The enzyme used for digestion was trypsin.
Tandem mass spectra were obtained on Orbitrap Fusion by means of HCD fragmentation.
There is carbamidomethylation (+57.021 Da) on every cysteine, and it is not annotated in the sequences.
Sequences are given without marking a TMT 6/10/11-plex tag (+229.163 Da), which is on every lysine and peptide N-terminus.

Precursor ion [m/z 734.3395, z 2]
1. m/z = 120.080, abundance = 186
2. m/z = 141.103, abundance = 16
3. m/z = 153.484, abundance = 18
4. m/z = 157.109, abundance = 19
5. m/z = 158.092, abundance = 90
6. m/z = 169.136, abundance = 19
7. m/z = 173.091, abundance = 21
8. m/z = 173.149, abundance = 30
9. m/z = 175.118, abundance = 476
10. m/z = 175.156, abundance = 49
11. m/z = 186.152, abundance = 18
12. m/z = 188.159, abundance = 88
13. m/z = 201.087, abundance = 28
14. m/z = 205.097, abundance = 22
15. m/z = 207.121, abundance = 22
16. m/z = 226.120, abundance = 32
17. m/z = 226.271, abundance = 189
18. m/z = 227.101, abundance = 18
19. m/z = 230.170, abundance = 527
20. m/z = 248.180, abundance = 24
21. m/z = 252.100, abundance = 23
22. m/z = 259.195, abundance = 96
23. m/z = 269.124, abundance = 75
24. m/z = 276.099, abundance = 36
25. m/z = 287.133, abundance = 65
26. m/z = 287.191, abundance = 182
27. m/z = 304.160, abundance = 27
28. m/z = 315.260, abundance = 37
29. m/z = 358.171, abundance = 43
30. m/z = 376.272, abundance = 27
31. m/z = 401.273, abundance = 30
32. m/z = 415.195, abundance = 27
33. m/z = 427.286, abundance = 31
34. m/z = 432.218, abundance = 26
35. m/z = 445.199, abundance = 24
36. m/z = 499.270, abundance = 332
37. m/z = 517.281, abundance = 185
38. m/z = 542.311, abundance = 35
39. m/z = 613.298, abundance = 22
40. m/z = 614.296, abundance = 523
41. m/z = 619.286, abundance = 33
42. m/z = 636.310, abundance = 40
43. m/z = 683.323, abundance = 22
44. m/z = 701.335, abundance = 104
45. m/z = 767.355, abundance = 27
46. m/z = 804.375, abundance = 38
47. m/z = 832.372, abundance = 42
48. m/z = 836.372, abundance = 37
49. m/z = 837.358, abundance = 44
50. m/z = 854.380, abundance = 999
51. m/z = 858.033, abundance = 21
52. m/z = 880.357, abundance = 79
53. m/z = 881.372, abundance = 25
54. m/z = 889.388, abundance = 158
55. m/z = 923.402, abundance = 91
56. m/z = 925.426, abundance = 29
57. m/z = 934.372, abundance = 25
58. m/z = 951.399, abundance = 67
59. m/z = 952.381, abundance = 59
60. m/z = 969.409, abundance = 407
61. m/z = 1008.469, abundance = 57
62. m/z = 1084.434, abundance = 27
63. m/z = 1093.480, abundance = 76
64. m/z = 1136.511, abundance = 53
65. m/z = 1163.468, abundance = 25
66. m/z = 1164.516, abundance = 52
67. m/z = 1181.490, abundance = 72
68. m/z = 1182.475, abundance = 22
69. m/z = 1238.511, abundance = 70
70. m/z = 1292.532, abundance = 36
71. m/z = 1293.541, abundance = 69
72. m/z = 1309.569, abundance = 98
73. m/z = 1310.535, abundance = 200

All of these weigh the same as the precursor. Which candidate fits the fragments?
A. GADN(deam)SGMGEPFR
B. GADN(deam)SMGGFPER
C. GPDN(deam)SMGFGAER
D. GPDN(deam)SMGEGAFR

Answer: C

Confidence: high, 99%
Interpreted peaks: 120.080 (imm F); 157.109 (y1-18); 158.092 (y1-17); 173.091 (int AE-28); 175.118 (y1); 201.087 (int AE); 205.097 (int GF); 230.170 (intact tag); 259.195 (a1); 276.099 (int SMG); 287.133 (y2-17); 287.191 (b1); 304.160 (y2); 358.171 (y3-17); 415.195 (y4-17); 432.218 (y4); 499.270 (b3); 614.296 (b4); 619.286 (y6-17); 636.310 (y6); 683.323 (b5-18); 701.335 (b5); 767.355 (y7); 804.375 (a6); 832.372 (b6); 836.372 (y8-18); 837.358 (y8-17); 854.380 (y8); 889.388 (b7); 951.399 (y9-18); 952.381 (y9-17); 969.409 (y9); 1084.434 (y10); 1093.480 (b9); 1163.468 (y11-18); 1164.516 (b10); 1181.490 (y11)